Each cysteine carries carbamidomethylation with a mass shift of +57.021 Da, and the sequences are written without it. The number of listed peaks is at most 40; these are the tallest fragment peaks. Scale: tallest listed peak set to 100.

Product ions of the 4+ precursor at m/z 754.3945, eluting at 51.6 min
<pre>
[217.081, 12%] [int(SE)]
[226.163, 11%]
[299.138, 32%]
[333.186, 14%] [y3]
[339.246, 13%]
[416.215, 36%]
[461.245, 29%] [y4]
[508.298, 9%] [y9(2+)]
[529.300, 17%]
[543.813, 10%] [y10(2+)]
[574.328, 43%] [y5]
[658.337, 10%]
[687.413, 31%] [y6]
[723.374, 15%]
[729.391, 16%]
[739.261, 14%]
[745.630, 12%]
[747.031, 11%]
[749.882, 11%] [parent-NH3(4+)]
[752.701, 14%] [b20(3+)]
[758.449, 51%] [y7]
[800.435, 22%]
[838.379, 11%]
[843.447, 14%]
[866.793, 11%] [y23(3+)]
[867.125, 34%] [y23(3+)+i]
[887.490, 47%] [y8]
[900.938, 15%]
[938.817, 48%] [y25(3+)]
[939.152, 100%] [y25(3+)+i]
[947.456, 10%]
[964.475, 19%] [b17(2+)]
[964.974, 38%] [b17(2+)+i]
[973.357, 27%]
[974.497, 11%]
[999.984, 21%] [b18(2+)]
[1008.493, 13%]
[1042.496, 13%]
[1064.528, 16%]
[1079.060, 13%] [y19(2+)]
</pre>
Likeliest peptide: AQSEAEKLAKERQEAEEAKEALLQASR as its M+1 isotope (prob. 90%)
Modified residues: none
Elemental formula: C125H213N39O47
Share of listed intensity explained: 62%
Organism: Homo sapiens
Precursor neutral mass: 3013.549 Da (M+1 peak)
Residues whose order the peaks leave open: A1-Q2, S3-E4, A5-L8, A9-E17, A25-R27

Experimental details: The sample comes from Homo sapiens. Recorded for this sample: strain: MDA-MB-231; material: conditioned medium (secretome); method: SILAC, Q Exactive. The proteins were cleaved with trypsin. Which fragmentation method? HCD.